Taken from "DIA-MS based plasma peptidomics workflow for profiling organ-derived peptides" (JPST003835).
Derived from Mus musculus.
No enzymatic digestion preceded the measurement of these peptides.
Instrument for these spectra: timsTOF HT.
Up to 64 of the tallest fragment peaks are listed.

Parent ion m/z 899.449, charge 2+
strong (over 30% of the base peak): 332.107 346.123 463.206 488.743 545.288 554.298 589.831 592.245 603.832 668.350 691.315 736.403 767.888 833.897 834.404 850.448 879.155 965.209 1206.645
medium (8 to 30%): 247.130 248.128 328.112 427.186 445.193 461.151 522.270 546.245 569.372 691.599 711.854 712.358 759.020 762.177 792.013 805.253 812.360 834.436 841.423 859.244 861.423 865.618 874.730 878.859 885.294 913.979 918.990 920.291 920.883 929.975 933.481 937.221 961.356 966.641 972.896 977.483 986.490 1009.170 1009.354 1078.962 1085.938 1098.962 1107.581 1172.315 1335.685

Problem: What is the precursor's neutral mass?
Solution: The m/z less the proton mass (1.00728), all multiplied by 2, is 1796.883 Da.

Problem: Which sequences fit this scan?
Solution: SPSHLTLNSGLVESEDL - near certain

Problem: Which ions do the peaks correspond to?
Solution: 247.130: y2, 328.112: internal ESE-H2O, 346.123: internal ESE, 445.193: y4-H2O, 461.151: internal ESED, 463.206: y4, 488.743: b10-H2O 2+, 522.270: b5, 545.288: b11-H2O 2+, 554.298: b11 2+, 592.245: y5, 603.832: b12 2+, 668.350: b13 2+, 691.315: y6, 711.854: b14 2+, 712.358: b14 2+ M+1, 736.403: b7, 833.897: b16 2+, 834.404: b16 2+ M+1, 850.448: b8, 861.423: y8, 977.483: b10-NH3, 1107.581: b11, 1206.645: b12, 1335.685: b13

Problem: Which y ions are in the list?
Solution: y2, y4, y5, y6 and y8.